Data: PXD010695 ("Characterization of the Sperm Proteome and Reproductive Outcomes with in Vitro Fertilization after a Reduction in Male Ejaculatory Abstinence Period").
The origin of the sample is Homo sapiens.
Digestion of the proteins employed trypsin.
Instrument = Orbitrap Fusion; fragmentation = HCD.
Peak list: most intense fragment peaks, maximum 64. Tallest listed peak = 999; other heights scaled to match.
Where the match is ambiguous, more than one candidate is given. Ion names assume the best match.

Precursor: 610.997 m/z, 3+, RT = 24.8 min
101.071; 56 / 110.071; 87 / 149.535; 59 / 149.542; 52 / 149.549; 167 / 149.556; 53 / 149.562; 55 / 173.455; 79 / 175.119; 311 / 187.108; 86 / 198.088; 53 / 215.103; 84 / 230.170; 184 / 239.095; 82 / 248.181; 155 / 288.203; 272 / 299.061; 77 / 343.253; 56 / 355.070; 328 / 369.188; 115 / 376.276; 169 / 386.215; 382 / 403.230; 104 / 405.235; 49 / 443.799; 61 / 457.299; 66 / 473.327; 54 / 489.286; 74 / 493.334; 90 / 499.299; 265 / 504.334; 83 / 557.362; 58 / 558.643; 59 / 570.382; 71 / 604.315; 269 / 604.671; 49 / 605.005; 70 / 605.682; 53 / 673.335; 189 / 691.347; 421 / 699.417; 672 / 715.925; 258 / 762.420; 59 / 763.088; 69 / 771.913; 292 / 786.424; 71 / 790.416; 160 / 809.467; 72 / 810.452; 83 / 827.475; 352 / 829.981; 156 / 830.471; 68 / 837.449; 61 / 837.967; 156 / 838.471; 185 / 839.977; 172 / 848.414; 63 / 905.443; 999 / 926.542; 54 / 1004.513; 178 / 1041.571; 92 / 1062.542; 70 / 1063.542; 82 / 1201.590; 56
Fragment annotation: {"y1": 175.12, "y3": 386.22, "y4": 499.30, "y6": 699.42, "y7": 827.48, "y8": 926.54, "y9": 1041.57, "b3": 489.29, "b4": 604.32, "b5": 691.35, "b6": 790.42, "b7": 905.44, "b8": 1004.51, "y3-NH3": 369.19, "y7-H2O": 809.47, "y7-NH3": 810.45, "y7-H2O++": 405.24, "b5-H2O": 673.34, "b10-H2O": 1201.59, "a6": 762.42, "internal-SV": 187.11, "internal-VD": 215.10, "Imm-Q": 101.07, "tag ion": 230.17}
Interpretation: [TMT6plex]-SATDSVDVQSILPNR - very strong
Calculated mass: 1829.9686 Da
Explained intensity: 55%
Bond coverage: 10 of 14
Protein: Fibrous sheath-interacting protein 2 (FSIP2, Q5CZC0)
Protein's organism: Homo sapiens
Measured neutral mass: 1829.969 Da